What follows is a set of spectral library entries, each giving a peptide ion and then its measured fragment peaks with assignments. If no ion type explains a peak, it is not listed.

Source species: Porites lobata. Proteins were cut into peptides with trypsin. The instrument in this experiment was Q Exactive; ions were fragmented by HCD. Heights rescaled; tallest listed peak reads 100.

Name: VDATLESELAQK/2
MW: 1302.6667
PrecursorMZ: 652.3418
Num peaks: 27
129.102 20 y1-H2O
130.086 13 y1-NH3
147.113 25 y1
173.092 15 internal AT
187.108 36 a2
187.144 13 internal TL-CO
215.103 100 b2
215.139 16 internal TL
243.134 10 internal LE
258.145 19 a3
270.108 19 internal DAT-H2O
275.171 14 y2
286.139 32 b3
288.119 20 internal DAT
346.208 27 y3
369.177 22 b4-H2O
387.187 14 b4
401.203 13 internal DATL
459.293 18 y4
588.336 10 y5
675.367 48 y6
786.398 14 y7-H2O
804.409 69 y7
917.493 57 y8
1018.540 28 y9
1089.578 22 y10
1204.603 13 y11
ID confidence: high

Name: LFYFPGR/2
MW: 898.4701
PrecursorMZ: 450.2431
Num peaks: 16
70.066 15 immonium P
86.097 100 immonium L/I
120.081 92 immonium F
136.076 21 immonium Y
155.081 2 internal PG
175.119 11 y1
232.140 2 y2
233.165 80 a2
261.160 22 b2
283.144 14 internal FY-CO
311.139 6 internal FY
312.166 16 y3-NH3
329.193 30 y3
476.261 22 y4
639.325 59 y5
786.392 7 y6
ID confidence: high

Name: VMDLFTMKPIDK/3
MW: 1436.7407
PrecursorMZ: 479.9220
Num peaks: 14
104.053 19 immonium M
120.081 100 immonium F
129.102 32 y1-H2O
130.086 17 y1-NH3
147.113 25 y1
203.121 37 a2
262.140 13 y2
360.159 11 internal MDL
472.276 31 y4
490.268 14 y8++
600.370 10 y5
731.409 9 y6
832.459 20 y7
979.525 13 y8
ID confidence: high

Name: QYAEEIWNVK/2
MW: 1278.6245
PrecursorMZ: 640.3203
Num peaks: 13
101.071 28 a1
129.102 15 y1-H2O
136.076 100 immonium Y
147.113 30 y1
159.092 16 immonium W
264.134 21 a2
292.129 20 b2
360.224 14 y3
546.303 29 y4
631.314 40 prec-H2O++
659.388 15 y5
788.430 19 y6
988.509 19 y8
ID confidence: high